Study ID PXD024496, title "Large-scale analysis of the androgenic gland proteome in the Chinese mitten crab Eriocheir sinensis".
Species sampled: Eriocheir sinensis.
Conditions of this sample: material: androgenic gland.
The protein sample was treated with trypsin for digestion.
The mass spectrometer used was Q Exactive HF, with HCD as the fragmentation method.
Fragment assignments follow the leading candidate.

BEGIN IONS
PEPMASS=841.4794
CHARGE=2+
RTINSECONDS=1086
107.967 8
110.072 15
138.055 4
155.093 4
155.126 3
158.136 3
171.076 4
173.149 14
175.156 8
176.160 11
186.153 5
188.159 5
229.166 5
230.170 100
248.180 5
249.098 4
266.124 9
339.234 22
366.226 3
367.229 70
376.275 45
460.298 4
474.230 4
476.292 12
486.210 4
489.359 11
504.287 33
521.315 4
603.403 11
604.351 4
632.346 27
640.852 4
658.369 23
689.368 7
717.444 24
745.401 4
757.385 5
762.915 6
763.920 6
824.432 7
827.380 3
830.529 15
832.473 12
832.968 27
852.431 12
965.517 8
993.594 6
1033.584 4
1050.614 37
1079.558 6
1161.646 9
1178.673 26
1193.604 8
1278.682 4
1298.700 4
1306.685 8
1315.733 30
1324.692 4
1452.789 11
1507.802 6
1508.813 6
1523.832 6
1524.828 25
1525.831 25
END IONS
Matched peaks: imm(H) 110.072, intact tag 230.170, internal HQ 266.124, a1 339.234, b1 367.229, y1 376.275, a2 476.292, internal HQGY 486.210, y2 489.359, b2 504.287, y3 603.403, a3 604.351, b3 632.346, y9++ 658.369, b4 689.368, y4 717.444, a5 824.432, y5 830.529, precursor-H2O++ 832.473, precursor-NH3++ 832.968, b5 852.431, b6 965.517, y6 993.594, y7-NH3 1033.584, y7 1050.614, b7 1079.558, y8-NH3 1161.646, y8 1178.673, b8 1193.604, a9 1278.682, y9-NH3 1298.700, b9 1306.685, y9 1315.733
Suggested sequence: [TMT6plex]-HHQGYINNLK[TMT6plex]
How sure: 0.99
Other candidates: none
Molecular formula: C70[13C]8H122N20[15N]2O19
Theoretical neutral mass: 1680.9466 Da
Share of listed intensity explained: 75%
Backbone bonds with an ion: 9 of 9
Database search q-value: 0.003
Residues whose order the peaks leave open: none